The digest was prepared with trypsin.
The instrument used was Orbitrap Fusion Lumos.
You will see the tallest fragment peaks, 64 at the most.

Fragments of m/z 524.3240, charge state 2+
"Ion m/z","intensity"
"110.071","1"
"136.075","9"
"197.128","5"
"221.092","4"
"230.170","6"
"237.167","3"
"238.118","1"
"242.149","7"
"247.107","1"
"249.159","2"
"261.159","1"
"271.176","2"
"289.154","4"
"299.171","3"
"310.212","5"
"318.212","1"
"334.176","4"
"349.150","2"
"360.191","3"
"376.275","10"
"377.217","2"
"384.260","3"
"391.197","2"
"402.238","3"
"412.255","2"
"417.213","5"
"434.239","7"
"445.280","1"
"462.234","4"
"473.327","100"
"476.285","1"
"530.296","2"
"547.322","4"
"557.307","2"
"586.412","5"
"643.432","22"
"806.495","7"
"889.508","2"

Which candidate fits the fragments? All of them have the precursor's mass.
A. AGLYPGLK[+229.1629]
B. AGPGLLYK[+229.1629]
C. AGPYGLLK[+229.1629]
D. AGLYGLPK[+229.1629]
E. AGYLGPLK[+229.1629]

Best fit: D
Tally of matched b and y ions: 4 for A, 1 for B, 1 for C, 7 for D and 4 for E.

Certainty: 99%
Peak annotations: 136.075 -> imm Y, 221.092 -> int. YG, 230.170 -> whole tag, 242.149 -> b3, 334.176 -> int. GLY, 376.275 -> y1, 391.197 -> int. GLYG, 434.239 -> a5, 462.234 -> b5, 473.327 -> y2, 557.307 -> b6-H2O, 586.412 -> y3, 643.432 -> y4, 806.495 -> y5